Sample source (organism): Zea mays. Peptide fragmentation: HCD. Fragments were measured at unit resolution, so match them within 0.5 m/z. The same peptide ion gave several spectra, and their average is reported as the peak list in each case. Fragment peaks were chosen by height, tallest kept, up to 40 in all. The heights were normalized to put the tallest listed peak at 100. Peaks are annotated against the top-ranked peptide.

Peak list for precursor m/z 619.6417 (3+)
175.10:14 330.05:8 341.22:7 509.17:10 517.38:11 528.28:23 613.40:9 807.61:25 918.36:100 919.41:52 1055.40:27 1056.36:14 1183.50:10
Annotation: 175.10: y1, 509.17: y4, 918.36: y8, 1055.40: y9, 528.28: y9^2, 1183.50: y10, 807.61: y14^2, 919.41: y8 13C, 1056.36: y9 13C
Peptide: ATAM[Oxidation]ALVQHPVVNSSC[Carbamidomethyl]R
Confidence in the match: 90%
Competing matches: none close
Calculated monoisotopic mass: 1855.9033 Da; Intensity explained: 89%; Bond coverage: 6 of 16